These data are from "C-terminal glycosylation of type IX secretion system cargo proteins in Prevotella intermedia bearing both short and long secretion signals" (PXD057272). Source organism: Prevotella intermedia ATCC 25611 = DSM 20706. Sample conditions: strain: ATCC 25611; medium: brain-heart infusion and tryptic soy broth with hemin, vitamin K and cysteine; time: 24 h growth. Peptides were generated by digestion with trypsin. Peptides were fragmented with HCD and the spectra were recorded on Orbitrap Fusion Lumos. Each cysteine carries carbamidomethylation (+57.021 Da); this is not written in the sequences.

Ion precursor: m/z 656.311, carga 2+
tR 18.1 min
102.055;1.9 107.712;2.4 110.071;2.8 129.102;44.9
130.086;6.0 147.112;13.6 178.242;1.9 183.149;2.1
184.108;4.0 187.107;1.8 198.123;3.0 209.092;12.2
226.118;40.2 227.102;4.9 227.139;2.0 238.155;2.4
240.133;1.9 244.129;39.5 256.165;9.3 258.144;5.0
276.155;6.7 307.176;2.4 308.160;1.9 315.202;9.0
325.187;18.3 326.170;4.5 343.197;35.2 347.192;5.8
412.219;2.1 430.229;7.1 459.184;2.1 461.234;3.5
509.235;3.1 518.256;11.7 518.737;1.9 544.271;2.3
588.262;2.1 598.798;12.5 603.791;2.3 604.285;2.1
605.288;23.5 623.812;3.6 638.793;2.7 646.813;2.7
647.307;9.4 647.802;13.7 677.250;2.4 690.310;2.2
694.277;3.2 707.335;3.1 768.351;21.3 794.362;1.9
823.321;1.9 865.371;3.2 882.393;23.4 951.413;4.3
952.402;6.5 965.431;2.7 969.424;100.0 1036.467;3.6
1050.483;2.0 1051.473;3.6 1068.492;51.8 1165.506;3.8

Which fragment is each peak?
147.112: y1+ +K
276.155: y2+ +E
347.192: y3+ +A
461.234: y4+ +N
518.256: y5+ +G
605.288: y6+ +S
768.351: y7+ +Y
882.393: y8+ +N
969.424: y9+ +S
1068.492: y10+ +V
598.798: y11++ +K
244.129: b2+ +DK
343.197: b3+ +V
430.229: b4+ +S
544.271: b5+ +N
707.335: b6+ +Y
794.362: b7+ +S
965.431: b9+ +GN
1036.467: b10+ +A
518.737: b10++
1165.506: b11+ +E
129.102: y1-H2O+
130.086: y1-NH3+
258.144: y2-H2O+
588.262: y6-NH3+
865.371: y8-NH3+
951.413: y9-H2O+
952.402: y9-NH3+
1050.483: y10-H2O+
1051.473: y10-NH3+
226.118: b2-H2O+
227.102: b2-NH3+
325.187: b3-H2O+
326.170: b3-NH3+
412.219: b4-H2O+
690.310: b6-NH3+
315.202: a3+
647.307: p-H2O++
647.802: p-NH3++
187.107: VS internal
102.055: immonium E

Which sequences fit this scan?
DKVSNYSGNAEK
Reliability: 0.99

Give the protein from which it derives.
Copper resistance protein NlpE (CTI18_00645, A0A2G8I944), residues 84 to 95 (shared; other genes: 5).

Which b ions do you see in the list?
b2, b3, b4, b5, b6, b7, b9, b10 and b11.

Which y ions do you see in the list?
y1, y2, y3, y4, y5, y6, y7, y8, y9, y10 and y11.

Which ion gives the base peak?
It is y9+ at m/z 969.424: the last 9 residues (SNYSGNAEK), charge 1+.